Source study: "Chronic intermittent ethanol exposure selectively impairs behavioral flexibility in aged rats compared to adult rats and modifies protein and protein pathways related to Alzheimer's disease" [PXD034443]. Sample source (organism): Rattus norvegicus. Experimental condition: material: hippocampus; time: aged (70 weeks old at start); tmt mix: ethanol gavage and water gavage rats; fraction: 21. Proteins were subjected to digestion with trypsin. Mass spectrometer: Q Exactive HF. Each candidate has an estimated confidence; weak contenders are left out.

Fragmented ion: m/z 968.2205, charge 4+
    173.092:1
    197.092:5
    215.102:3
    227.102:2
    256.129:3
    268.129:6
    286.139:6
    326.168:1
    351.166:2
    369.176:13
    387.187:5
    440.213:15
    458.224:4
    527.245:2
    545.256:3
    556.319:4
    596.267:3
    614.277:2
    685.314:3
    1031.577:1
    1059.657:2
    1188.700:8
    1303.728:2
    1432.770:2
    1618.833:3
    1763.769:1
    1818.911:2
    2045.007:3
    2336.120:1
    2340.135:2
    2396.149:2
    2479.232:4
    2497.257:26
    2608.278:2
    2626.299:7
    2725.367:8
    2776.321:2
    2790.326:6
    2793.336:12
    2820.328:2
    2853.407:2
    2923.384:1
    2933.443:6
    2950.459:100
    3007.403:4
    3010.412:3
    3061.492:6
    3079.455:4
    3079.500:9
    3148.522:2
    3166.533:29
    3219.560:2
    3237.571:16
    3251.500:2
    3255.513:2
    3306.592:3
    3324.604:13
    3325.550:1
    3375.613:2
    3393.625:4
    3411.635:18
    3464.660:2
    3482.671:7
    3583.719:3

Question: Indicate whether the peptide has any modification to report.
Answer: Yes, list acetylation on the N-terminus and a TMTpro tag on K29.

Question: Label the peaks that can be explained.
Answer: y6 at 556.32, y8 at 1059.66, y9 at 1188.70, y10 at 1303.73, y11 at 1432.77, y13 at 1618.83, y15 at 1818.91, y17 at 2045.01, y21 at 2497.26, y22 at 2626.30, y23 at 2725.37, b2 at 215.10, b3 at 286.14, b4 at 387.19, b5 at 458.22, b6 at 545.26, y21-H2O at 2479.23, y22-H2O at 2608.28, y25-H2O at 2933.44, b2-H2O at 197.09, b3-H2O at 268.13, b4-H2O at 369.18, b5-H2O at 440.21, b6-H2O at 527.25, b7-H2O at 614.28, b8-H2O at 685.31, int. TA at 173.09, int. EP at 227.10, int. PEV at 326.17

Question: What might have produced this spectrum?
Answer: {"[Acetyl]-ATATASSASEPEVEPQARPEAEGEEDEAK[TMTpro]PAGVGR": "very strong"}

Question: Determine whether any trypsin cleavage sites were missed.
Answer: No site was missed.

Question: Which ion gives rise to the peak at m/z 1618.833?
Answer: The peak at m/z 1618.833 is assigned to y13, which represents the last 13 residues (GEEDEAKPAGVGR), charge 1+.